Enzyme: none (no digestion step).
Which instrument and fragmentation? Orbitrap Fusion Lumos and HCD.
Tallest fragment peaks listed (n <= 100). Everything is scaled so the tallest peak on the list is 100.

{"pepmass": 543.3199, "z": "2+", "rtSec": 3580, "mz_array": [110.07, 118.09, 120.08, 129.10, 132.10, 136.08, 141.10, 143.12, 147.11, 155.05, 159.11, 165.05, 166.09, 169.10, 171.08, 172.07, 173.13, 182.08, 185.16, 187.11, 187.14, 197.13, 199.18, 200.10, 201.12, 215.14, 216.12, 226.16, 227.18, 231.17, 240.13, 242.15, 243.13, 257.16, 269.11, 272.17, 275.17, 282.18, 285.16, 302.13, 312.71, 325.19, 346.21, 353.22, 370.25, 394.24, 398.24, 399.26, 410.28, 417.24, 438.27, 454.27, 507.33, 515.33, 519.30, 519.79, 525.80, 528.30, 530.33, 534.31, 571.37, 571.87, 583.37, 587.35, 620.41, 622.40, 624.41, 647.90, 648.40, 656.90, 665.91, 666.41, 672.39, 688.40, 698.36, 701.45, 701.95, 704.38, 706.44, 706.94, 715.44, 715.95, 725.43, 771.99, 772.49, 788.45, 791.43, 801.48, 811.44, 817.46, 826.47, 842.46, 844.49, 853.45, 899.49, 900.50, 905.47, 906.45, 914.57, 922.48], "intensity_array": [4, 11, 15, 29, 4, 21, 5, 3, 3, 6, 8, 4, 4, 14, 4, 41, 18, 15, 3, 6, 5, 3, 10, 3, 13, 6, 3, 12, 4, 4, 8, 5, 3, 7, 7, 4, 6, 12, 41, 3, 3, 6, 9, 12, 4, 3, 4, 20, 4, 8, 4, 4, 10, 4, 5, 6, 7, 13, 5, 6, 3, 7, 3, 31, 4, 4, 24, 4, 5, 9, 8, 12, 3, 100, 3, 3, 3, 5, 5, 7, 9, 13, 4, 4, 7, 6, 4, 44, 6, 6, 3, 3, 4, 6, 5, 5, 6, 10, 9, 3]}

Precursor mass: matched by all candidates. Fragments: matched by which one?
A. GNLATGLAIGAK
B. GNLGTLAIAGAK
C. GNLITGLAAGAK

C
Totals of matched b and y ions: 6 for A, 8 for B and 12 for C.

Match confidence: 99%
Fragment matches:
| m/z | ion |
|---|---|
| 129.10 | y1-H2O |
| 147.11 | y1 |
| 155.05 | b2-NH3 |
| 172.07 | b2 |
| 200.10 | int. AAG |
| 201.12 | y2-NH3 |
| 242.15 | int. GLA |
| 257.16 | a3 |
| 275.17 | y3 |
| 285.16 | b3 |
| 346.21 | y4 |
| 370.25 | a4 |
| 398.24 | b4 |
| 417.24 | y5 |
| 530.33 | y6 |
| 587.35 | y7 |
| 688.40 | y8 |
| 801.48 | y9 |
| 914.57 | y10 |